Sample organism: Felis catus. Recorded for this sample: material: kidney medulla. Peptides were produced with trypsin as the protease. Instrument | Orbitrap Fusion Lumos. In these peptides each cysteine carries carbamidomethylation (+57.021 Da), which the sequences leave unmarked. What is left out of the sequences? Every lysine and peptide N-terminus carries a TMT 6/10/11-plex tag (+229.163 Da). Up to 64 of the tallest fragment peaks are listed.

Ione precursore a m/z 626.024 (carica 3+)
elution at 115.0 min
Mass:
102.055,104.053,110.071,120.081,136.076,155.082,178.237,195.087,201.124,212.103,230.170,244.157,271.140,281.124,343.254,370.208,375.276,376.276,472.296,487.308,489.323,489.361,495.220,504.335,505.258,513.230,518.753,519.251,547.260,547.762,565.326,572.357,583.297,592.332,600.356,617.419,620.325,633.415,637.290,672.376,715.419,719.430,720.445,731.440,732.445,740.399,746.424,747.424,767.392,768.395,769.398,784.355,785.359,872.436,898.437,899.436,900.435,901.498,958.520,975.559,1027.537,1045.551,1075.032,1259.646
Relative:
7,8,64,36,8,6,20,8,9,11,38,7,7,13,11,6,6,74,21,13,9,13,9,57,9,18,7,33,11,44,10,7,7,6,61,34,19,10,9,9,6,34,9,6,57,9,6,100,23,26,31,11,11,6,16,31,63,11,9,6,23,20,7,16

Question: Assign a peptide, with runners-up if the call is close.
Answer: LEQFPGGSVDLQK
ID confidence: very strong
Not ruled out: none found

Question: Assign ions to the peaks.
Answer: 376.276 y1 | 504.335 y2 | 617.419 y3 | 732.445 y4 | 975.559 y7 | 565.326 y9^2 | 343.254 b1 | 472.296 b2 | 600.356 b3 | 747.424 b4 | 901.498 b6 | 958.520 b7 | 1045.551 b8 | 1259.646 b10 | 487.308 y2-NH3 | 244.157 y2-NH3^2 | 715.419 y4-NH3 | 1027.537 b8-H2O | 572.357 a3 | 719.430 a4 | 155.082 internal-PG | 212.103 internal-PGG | 513.230 internal-PGGSVD | 102.055 immonium E | 120.081 immonium F | 230.170 tag ion

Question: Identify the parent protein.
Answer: Ethylmalonyl-CoA decarboxylase (ECHDC1, A0ABI7XGP5), residues 47 to 59.

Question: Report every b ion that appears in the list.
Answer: b1, b2, b3, b4, b6, b7, b8 and b10.